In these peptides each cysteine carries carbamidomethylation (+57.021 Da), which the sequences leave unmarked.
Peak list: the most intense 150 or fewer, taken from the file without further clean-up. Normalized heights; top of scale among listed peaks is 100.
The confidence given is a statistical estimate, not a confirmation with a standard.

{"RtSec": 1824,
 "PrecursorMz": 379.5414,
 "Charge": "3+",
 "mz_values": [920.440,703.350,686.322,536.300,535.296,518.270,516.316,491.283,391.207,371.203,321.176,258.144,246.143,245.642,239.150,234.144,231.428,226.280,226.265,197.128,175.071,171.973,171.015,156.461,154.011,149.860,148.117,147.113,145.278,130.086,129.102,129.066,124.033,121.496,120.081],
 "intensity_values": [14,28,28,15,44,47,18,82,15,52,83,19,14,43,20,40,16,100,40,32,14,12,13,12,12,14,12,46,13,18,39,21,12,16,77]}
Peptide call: VRDFQGISSK
Match confidence: confident
Formula: C49H81N15O16; Calculated mass: 1135.5986 Da; Precursor error: +3.3 ppm; Backbone bonds with an ion: 7 of 9; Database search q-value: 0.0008; Protein's organism: Chlamydomonas reinhardtii; Measured neutral mass: 1135.602 Da; Order taken from the database: V1-D3
Ion assignments:
321.18,y3
491.28,y5
120.08,b2-NH3^2
371.20,b3
518.27,b4
147.11,y1
234.14,y2
129.10,y1-H2O
686.32,b6-NH3
703.35,b6
239.15,b2-NH3
258.14,internal-GIS
130.09,y1-NH3
175.07,internal-SS
148.12,y1 isotope

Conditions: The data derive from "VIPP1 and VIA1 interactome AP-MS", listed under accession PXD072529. The study covers Synechocystis sp. PCC 6803 and Chlamydomonas reinhardtii. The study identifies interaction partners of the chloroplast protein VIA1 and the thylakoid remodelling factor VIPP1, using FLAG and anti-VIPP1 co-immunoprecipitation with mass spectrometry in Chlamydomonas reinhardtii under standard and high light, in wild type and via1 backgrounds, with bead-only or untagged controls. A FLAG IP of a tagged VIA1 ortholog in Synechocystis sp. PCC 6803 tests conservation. Experimental condition: extract: co-immunoprecipitation eluate, in-gel trypsin digest. The protein sample was treated with trypsin for digestion. Acquired with HCD fragmentation.